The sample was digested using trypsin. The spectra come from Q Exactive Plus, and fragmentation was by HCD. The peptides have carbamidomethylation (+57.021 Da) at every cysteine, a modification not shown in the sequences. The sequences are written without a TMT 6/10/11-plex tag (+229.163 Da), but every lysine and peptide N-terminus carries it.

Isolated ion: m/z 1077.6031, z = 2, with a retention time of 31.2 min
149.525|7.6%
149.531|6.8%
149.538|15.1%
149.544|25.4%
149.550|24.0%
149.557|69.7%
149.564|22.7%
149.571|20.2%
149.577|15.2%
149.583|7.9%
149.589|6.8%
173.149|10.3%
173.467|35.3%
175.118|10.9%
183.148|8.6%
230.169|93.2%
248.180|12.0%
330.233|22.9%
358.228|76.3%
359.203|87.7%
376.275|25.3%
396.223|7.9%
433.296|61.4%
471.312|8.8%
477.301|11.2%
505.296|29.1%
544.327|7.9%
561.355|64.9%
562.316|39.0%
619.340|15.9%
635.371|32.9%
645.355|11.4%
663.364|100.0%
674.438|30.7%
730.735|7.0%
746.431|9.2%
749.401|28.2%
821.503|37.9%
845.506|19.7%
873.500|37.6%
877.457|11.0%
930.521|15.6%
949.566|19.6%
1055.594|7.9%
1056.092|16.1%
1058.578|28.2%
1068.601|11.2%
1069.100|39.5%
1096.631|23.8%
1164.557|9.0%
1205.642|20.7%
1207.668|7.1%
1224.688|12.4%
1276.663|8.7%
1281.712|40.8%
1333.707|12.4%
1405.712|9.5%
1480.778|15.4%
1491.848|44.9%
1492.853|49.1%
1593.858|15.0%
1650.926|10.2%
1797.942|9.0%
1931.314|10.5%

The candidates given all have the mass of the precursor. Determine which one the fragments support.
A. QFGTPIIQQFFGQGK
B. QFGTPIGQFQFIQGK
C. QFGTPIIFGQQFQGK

Option B, QFGTPIGQFQFIQGK. A count of matched b and y ions gives 12 for A, 22 for B and 12 for C.

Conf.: high
Explained peaks: 230.169 = cleaved tag, 330.233 = a1, 358.228 = b1, 376.275 = y1, 396.223 = internal PIGQ, 433.296 = y2, 477.301 = a2, 505.296 = b2, 544.327 = y3-NH3, 561.355 = y3, 562.316 = b3, 635.371 = a4, 645.355 = b4-H2O, 663.364 = b4, 674.438 = y4, 746.431 = y11(2+), 821.503 = y5, 845.506 = a6, 873.500 = b6, 930.521 = b7, 949.566 = y6, 1058.578 = b8, 1068.601 = parent-H2O(2+), 1069.100 = parent-NH3(2+), 1096.631 = y7, 1205.642 = b9, 1207.668 = y8-NH3, 1224.688 = y8, 1281.712 = y9, 1333.707 = b10, 1480.778 = b11, 1491.848 = y11, 1492.853 = y11 M+1, 1593.858 = b12
Another precursor seems to contribute: AGLYDQISQAYAAVDPSR (2+), giving 175.118 = y1, 359.203 = y3, 471.312 = b3, 749.401 = b5, 877.457 = b6, 1164.557 = y11, 1276.663 = b10, 1405.712 = y13